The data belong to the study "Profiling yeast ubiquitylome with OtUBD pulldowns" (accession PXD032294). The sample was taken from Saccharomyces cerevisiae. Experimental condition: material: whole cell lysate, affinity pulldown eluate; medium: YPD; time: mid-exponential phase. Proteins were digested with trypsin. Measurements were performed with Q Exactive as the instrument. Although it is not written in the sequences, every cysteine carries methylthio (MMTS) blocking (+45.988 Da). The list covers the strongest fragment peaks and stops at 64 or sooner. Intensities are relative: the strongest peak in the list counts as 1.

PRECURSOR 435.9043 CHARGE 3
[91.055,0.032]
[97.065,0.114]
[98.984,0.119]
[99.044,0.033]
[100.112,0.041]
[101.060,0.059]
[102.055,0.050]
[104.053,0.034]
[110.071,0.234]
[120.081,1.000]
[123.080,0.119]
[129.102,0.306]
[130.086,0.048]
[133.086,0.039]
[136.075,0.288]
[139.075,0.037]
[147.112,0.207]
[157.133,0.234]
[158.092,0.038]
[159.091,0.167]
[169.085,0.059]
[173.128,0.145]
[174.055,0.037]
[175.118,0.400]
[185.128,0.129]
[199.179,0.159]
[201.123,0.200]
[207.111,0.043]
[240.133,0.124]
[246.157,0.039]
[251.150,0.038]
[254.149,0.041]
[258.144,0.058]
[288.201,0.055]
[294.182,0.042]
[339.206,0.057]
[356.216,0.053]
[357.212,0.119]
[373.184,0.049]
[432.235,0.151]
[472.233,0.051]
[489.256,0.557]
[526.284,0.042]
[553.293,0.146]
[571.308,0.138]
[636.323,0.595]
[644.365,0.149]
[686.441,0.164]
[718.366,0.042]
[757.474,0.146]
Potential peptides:
  EKVDVVFGWAR | 99%
Modifications: none
Molecular formula: C61H92N16O16
Calculated monoisotopic mass: 1304.6877 Da
Precursor error: +2.6 ppm
Bond coverage: 8 of 10
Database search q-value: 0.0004
Protein: Glutathione reductase (GLR1, P41921)
Location: 130-140
Organism: Saccharomyces cerevisiae
Measured neutral mass: 1304.691 Da
Order not shown by the fragments: E1-K2, D4-V5
Fragment annotation:
  102.055 a1
  120.081 immonium F
  158.092 y1-NH3
  159.091 immonium W
  175.118 y1
  240.133 b2-H2O
  246.157 y2
  258.144 b2
  339.206 b3-H2O
  357.212 b3
  432.235 y3
  489.256 y4
  553.293 b5-H2O
  571.308 b5
  636.323 y5
  718.366 y6-NH3